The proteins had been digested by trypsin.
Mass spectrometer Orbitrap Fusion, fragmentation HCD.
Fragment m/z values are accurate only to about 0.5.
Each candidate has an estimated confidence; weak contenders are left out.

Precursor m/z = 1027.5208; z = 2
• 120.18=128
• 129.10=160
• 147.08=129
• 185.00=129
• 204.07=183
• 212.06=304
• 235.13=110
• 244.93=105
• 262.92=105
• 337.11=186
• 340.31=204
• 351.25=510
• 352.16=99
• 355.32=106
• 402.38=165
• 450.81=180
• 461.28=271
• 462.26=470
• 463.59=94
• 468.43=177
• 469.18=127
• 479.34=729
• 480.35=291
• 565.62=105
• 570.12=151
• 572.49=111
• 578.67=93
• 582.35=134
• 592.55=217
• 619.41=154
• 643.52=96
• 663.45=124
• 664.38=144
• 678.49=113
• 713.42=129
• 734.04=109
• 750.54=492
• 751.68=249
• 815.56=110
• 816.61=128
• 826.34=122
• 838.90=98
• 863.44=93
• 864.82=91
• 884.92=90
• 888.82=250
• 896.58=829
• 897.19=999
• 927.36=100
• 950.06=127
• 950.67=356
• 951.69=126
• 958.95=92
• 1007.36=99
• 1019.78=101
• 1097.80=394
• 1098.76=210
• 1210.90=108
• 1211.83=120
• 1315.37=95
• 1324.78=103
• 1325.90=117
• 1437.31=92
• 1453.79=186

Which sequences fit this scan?
1. DFPNQQNLFSISAIQFGK (confidence 99%)

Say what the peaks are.
147.08 (y1), 204.07 (y2), 351.25 (y3), 479.34 (y4), 592.55 (y5), 663.45 (y6), 750.54 (y7), 863.44 (y8), 950.67 (y9), 1097.80 (y10), 1210.90 (y11), 1324.78 (y12), 896.58 (y16++), 129.10 (y1-H2O), 461.28 (y4-H2O), 462.26 (y4-NH3), 713.42 (b6-NH3), 826.34 (b7-H2O), 235.13 (a2), 816.61 (a7), 120.18 (imm. F), 352.16 (y3 iso1), 480.35 (y4 iso1), 751.68 (y7 iso1), 951.69 (y9 iso1), 1098.76 (y10 iso1)

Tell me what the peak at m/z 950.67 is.
The peak at m/z 950.67 belongs to y9, i.e. the last 9 residues (SISAIQFGK), charge 1+.

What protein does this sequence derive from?
D-alanyl-D-alanine carboxypeptidase (KEC54_06915, A0AAX3WMM3), residues 179 to 196 (other genes whose proteins hold it: 1).